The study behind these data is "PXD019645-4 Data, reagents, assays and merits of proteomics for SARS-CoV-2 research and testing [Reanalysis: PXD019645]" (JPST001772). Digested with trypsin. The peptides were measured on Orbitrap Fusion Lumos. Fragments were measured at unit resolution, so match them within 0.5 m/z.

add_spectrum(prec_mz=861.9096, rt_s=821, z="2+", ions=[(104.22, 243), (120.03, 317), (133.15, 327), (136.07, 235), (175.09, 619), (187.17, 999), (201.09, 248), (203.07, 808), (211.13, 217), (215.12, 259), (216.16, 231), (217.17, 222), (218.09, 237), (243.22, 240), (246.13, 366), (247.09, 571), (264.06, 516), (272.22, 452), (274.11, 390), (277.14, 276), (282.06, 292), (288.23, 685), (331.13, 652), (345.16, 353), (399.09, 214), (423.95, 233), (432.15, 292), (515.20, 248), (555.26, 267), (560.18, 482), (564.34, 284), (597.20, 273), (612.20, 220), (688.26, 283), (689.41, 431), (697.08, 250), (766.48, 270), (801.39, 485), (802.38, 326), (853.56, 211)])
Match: MAIC(cam)GLFEIQQC(cam)PR (prob. 0.99)
Modified residues: carbamidomethylation on C4 and carbamidomethylation on C12
Cleavages seen: 6 of 13
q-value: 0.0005
Observed mass: 1721.805 Da
Order not shown by the fragments: M1-A2, I3-E8, P13-R14
Peaks accounted for: 120.03: imm. F | 175.09: y1 or a2 | 203.07: b2 | 272.22: y2 | 288.23: a3 | 432.15: y3 | 515.20: b5-H2O | 560.18: y4 | 688.26: y5 | 801.39: y6 | 802.38: y6 13C